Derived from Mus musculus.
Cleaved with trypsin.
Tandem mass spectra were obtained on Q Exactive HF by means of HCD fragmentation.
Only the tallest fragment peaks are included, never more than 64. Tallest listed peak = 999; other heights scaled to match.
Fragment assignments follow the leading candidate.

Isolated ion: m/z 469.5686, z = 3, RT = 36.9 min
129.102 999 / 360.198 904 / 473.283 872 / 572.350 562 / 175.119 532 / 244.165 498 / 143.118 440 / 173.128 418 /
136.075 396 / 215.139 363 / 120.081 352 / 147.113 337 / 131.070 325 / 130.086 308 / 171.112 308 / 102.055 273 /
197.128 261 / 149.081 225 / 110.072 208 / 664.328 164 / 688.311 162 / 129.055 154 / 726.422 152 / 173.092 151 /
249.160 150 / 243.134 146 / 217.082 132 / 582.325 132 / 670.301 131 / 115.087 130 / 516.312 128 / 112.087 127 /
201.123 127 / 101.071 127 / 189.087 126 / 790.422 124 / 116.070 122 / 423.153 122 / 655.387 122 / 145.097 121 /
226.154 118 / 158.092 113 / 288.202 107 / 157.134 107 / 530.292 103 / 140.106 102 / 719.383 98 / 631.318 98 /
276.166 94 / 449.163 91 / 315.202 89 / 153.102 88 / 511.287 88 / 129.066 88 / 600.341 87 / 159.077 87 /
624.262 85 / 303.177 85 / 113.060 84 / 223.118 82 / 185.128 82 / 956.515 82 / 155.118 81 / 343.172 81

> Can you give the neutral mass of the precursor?
1405.684 Da = 3 × (m/z − 1.00728).

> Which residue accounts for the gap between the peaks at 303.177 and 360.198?
A residue mass of 57.021, that of glycine (G), matches the observed gap of 57.021.

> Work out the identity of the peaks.
175.119 [y1 +R]; 303.177 [y2 +Q]; 360.198 [y3 +G]; 473.283 [y4 +L]; 572.350 [y5 +V]; 719.383 [y6 +M[+15.9949]]; 790.422 [y7 +A]; 171.112 [b2 +VA]; 688.311 [b7]; 158.092 [y1-NH3]; 343.172 [y3-NH3]; 655.387 [y6-CH4SO]; 726.422 [y7-CH4SO]; 956.515 [y9-CH4SO]; 153.102 [b2-H2O]; 670.301 [b7-H2O]; 143.118 [a2]; 101.071 [immonium Q]; 102.055 [immonium E]; 112.087 [immonium R-NH3]

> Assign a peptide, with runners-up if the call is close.
VASETEAM[+15.9949]VLGQR, almost certain, 99%

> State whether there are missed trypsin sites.
The peptide contains none.

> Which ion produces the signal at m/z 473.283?
Peak m/z 473.283 -> y4: the last 4 residues (LGQR), charge 1+.